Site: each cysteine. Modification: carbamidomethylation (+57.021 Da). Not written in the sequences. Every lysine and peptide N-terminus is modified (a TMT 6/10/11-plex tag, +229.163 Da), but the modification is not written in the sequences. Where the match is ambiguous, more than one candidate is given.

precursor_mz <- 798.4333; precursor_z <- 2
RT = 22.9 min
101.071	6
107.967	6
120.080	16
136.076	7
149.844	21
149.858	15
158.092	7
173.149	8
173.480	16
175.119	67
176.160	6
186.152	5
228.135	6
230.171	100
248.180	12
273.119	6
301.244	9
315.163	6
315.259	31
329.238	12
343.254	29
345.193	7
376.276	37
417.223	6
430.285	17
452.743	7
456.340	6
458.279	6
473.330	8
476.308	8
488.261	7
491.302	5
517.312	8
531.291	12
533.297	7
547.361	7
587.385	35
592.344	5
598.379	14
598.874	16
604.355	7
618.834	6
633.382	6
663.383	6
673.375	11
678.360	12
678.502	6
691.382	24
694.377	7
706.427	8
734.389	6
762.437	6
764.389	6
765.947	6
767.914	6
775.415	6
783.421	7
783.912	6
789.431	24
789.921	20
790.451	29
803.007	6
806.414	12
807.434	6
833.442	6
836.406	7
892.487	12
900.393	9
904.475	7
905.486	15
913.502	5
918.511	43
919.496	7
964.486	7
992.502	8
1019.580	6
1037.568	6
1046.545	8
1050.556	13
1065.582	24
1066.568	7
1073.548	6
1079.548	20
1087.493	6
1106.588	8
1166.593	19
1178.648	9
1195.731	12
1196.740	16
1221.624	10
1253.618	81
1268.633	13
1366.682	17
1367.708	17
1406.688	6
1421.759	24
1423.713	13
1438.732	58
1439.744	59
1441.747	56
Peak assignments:
m/z 101.071: imm Q
m/z 120.080: imm F
m/z 158.092: y(1)-NH3
m/z 175.119: y(1)
m/z 230.171: tag ion
m/z 273.119: y(2)-NH3
m/z 315.259: a(1)
m/z 343.254: b(1)
m/z 430.285: b(2)
m/z 517.312: b(3)
m/z 531.291: y(4)
m/z 604.355: b(4)
m/z 663.383: a(5)
m/z 673.375: b(5)-H2O
m/z 678.360: y(5)
m/z 691.382: b(5)
m/z 789.431: p-H2O^2+
m/z 789.921: p-NH3^2+
m/z 790.451: b(6)
m/z 806.414: y(6)
m/z 905.486: y(7)
m/z 918.511: b(7)
m/z 992.502: y(8)
m/z 1065.582: b(8)
m/z 1079.548: y(9)
m/z 1166.593: y(10)
m/z 1178.648: b(9)
m/z 1253.618: y(11)
m/z 1421.759: b(11)
Suggested sequence: ISSSSVQFLQDR
Reliability: very strong, 99%
Other possibilities: nothing close
PTMs: only the fixed ones
Molecular formula: C66[13C]4H115N18[15N]O23
Calculated mass: 1594.8518 Da
Precursor error: +0.2 ppm
Explained intensity: 46%
Bond coverage: 10 of 11
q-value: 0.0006
Protein: Flagellar associated protein (CHLRE_02g081050v5, A0A2K3E0J7)
Location: 49-60
Observed mass: 1594.852 Da
Termini: one end was not made by the enzyme
Stretches of unproven order: Q10-D11

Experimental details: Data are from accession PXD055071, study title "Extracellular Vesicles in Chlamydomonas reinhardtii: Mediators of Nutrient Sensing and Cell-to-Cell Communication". Species: Chlamydomonas reinhardtii. Recorded for this sample: material: extracellular vesicles from culture medium. Protease for the digest: trypsin. Instrument: Orbitrap Fusion, HCD.